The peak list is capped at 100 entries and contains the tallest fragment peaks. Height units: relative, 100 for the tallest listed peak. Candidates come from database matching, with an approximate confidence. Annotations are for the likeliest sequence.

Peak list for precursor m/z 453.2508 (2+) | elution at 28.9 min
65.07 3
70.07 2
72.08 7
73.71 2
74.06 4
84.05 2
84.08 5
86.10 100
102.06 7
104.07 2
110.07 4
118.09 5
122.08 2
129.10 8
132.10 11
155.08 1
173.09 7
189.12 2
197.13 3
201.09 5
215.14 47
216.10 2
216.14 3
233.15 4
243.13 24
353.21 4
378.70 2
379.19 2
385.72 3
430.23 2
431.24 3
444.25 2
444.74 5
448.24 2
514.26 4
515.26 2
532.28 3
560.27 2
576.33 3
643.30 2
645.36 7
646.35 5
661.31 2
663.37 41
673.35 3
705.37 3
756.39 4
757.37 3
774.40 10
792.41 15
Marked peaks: 74.06 immonium T; 84.05 immonium E-18; 84.08 immonium K-17; 86.10 immonium L/I; 102.06 immonium E; 132.10 y1; 215.14 a2; 216.10 internal-TN; 233.15 y2; 243.13 b2; 378.70 b7-18^2; 379.19 b7-17^2; 430.23 y4-18; 444.25 parent-18^2; 444.74 parent-17^2; 448.24 y4; 576.33 y5; 645.36 y6-18; 646.35 y6-17; 663.37 y6; 673.35 b6; 756.39 b7-18; 757.37 b7-17; 774.40 b7; 792.41 y7
Leading candidate: LESKTNTL (98%)
Formula: C38H68N10O15; Calculated mass: 904.4866 Da; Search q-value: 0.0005; Species: Homo sapiens; Residues the ladder does not order: T5-N6

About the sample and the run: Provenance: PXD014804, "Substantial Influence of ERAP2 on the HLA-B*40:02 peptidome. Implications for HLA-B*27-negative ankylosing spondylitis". The specimen is from Homo sapiens. Sample conditions: strain: HMy2.C1R transfected with HLA-B*40:02; material: B lymphoblastoid cells; extract: HLA class I-bound peptides (W6/32 immunoaffinity, acid elution). No protease step here; the peptides were measured undigested. Instrument used: Q Exactive. Fragmentation used: HCD.